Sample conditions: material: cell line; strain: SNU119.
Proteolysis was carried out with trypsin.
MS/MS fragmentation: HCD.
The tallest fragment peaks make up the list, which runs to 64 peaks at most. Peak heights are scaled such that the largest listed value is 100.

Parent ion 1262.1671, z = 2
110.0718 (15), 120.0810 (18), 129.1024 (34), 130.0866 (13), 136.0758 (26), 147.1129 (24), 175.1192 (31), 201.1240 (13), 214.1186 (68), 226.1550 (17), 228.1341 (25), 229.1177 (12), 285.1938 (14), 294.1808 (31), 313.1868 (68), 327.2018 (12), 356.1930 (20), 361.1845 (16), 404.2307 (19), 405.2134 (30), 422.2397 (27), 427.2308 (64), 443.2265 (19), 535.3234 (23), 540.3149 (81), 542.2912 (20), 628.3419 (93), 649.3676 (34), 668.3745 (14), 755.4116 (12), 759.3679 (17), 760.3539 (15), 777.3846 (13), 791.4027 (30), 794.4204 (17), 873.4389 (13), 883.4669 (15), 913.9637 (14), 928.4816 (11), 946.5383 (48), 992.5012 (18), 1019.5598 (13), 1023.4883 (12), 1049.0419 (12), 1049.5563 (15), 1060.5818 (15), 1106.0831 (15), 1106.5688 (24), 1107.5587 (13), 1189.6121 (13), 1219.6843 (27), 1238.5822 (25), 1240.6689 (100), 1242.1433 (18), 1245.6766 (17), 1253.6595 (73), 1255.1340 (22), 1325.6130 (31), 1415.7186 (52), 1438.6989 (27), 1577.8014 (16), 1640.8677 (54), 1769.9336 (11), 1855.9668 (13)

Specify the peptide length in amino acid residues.
23 residues.

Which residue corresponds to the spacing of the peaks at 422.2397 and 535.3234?
That is a gap of 113.0837, so it matches leucine or isoleucine (L/I) (residue mass 113.0841).

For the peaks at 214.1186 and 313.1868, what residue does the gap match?
Gap 99.0682: valine (V), residue mass 99.0684.

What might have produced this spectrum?
- [Carbamyl]-GLVNLQSGAPKPEENPSLNIQFK (prob. 0.99)

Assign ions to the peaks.
immonium F: 120.0810
y1-H2O: 129.1024
y1-NH3: 130.0866
y1: 147.1129
internal-SL: 201.1240
b2: 214.1186
internal-PK: 226.1550
internal-NL: 228.1341
a3: 285.1938
y2: 294.1808
b3: 313.1868
internal-LVN: 327.2018
internal-NLQ: 356.1930
y3-H2O: 404.2307
y3-NH3: 405.2134
y3: 422.2397
b4: 427.2308
internal-NLQS: 443.2265
y4: 535.3234
b5: 540.3149
y5: 649.3676
b6: 668.3745
b7: 755.4116
b8-H2O: 794.4204
b9: 883.4669
y17 2+: 928.4816
y8: 946.5383
y18 2+: 992.5012
y19 2+: 1049.0419
y9: 1060.5818
y20 2+: 1106.0831
b21-H2O 2+: 1106.5688
y10: 1189.6121
p-NH3 2+: 1253.6595
y12: 1415.7186
b15: 1577.8014
y14: 1640.8677
y17: 1855.9668

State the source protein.
AP-3 complex subunit mu-1 (AP3M1, Q9Y2T2), residues 356 to 378.

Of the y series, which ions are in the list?
y1, y2, y3, y4, y5, y8, y9, y10, y12, y14, y17, y18, y19 and y20.